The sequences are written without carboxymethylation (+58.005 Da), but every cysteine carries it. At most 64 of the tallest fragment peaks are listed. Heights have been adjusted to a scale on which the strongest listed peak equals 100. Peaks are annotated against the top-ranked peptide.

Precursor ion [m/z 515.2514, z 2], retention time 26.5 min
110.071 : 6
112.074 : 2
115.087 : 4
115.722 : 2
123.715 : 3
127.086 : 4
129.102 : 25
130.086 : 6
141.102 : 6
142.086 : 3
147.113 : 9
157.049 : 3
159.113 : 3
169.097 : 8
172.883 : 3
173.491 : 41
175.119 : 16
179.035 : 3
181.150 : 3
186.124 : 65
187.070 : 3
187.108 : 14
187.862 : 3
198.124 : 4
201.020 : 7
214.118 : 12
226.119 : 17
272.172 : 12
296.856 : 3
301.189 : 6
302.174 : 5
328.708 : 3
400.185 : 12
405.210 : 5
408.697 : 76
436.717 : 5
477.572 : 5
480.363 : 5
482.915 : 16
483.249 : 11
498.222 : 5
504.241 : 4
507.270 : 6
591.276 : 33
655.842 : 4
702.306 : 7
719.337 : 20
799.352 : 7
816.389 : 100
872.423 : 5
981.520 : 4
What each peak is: y7 (816.389), y7^2 (408.697), a2 (186.124), y5 (591.276), y6 (719.337), internal-PQ (226.119), y1 (175.119), y7-17^2 (400.185), b2 (214.118), y6-17 (702.306), y7-17 (799.352), y3 (405.210), internal-PQ-28 (198.124)
Candidates:
1. NVPQGETER (0.99)
Monoisotopic mass: 1028.4887 Da
Precursor error: -0.4 ppm
Bonds covered: 5 of 8
Measured neutral mass: 1028.488 Da

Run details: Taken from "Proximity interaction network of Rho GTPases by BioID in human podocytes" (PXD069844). Organism(s): Homo sapiens. Sample conditions: material: immortalized podocytes, streptavidin pulldown; treatment: BioID bait Cdc42; genotype: wild type. Peptides were produced with trypsin as the protease. The instrument used was Orbitrap Fusion.